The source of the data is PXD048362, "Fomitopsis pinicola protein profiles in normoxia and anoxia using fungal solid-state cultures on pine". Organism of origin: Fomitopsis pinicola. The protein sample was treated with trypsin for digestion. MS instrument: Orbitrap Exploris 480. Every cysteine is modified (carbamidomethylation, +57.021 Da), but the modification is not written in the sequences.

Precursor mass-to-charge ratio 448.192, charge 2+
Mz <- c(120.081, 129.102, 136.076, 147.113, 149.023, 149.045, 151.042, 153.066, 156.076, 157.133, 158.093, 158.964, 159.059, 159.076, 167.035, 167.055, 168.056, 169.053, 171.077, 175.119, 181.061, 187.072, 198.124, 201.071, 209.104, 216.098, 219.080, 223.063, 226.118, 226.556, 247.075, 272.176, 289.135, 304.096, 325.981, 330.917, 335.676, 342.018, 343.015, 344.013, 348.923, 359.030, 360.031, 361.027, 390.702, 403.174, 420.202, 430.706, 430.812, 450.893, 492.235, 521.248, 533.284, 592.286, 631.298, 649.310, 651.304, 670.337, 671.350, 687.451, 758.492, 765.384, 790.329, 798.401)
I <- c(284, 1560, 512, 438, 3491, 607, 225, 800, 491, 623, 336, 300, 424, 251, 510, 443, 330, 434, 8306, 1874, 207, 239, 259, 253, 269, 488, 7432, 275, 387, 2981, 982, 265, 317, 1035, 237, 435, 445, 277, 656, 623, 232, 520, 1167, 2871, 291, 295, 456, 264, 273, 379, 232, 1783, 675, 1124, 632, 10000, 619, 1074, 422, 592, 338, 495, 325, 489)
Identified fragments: 158.093 y1-NH3, 175.119 y1, 219.080 a2, 247.075 b2, 289.135 y2-NH3, 304.096 b3, 403.174 y3-NH3, 420.202 y3, 521.248 y4, 592.286 y5, 631.298 y6-H2O, 649.310 y6
Candidate: DMGATNMR
Posterior probability: 99%
Calculated monoisotopic mass: 894.3688 Da | Intensity explained: 40% | Backbone bonds with an ion: 5 of 7 | Measured neutral mass: 894.369 Da | Order not fixed by the main ion series: D1-M2, N6-M7